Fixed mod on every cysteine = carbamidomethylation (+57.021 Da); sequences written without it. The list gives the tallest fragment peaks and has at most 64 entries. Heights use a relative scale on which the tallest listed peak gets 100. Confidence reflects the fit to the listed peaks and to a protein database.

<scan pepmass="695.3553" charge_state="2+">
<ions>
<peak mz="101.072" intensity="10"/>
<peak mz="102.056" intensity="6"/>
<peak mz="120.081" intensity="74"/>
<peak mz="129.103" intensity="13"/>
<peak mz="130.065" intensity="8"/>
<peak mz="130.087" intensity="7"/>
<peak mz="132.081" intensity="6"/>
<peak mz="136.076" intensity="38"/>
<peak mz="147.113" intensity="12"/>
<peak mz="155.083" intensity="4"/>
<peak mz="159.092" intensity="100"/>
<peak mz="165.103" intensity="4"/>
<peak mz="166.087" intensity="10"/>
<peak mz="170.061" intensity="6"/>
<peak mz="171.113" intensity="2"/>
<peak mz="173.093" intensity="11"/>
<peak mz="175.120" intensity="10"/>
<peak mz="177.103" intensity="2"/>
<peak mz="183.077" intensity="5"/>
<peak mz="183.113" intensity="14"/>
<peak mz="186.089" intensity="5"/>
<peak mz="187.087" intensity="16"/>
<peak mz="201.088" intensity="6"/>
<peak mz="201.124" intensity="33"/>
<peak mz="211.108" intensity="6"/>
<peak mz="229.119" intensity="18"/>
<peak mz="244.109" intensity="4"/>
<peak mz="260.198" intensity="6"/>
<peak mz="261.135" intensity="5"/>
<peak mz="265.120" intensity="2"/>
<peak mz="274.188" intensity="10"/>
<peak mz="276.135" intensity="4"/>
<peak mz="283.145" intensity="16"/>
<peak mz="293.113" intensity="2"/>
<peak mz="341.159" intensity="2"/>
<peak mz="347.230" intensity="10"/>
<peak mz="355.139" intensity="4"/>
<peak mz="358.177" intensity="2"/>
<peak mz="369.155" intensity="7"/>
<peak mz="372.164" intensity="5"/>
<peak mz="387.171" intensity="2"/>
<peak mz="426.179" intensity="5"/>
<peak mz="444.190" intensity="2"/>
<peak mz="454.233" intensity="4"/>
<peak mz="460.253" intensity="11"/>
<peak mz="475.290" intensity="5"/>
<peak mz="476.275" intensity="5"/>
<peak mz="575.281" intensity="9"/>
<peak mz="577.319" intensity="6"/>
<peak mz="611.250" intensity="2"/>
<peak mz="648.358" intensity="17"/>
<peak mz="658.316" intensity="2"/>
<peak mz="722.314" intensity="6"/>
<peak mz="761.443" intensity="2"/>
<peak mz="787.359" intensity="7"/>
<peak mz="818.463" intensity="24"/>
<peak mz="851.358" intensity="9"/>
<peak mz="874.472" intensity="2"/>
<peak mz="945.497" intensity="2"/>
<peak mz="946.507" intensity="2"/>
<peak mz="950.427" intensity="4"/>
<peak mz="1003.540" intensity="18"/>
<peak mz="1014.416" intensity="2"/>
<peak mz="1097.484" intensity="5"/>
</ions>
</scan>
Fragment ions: 147.113 -> y1 +K, 260.198 -> y2 +L, 347.230 -> y3 +S, 476.275 -> y4 +E, 577.319 -> y5 +T, 648.358 -> y6 +A, 761.443 -> y7 +I, 818.463 -> y8 +G, 1003.540 -> y10 +GQ, 201.088 -> b2 +EA, 387.171 -> b3 +W, 444.190 -> b4 +G, 129.103 -> y1-H2O, 130.087 -> y1-NH3, 183.077 -> b2-H2O, 369.155 -> b3-H2O, 426.179 -> b4-H2O, 102.056 -> a1, 173.093 -> a2, 101.072 -> Imm-Q, 159.092 -> Imm-W
Call: EAWGQGIATESLK
Posterior probability: 99%
Explained intensity: 41%
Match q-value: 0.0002
Observed mass: 1388.696 Da

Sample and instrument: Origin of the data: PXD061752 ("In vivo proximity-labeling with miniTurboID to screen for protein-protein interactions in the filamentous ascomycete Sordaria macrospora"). Derived from Sordaria macrospora. The sample: material: mycelium, biotin affinity-enriched proteins; medium: Biomalt maize medium. The protein sample was treated with trypsin for digestion. The experiment used Q Exactive HF as its mass spectrometer. Multiply charged fragments may be listed at their singly charged m/z, since the data were charge-deconvoluted.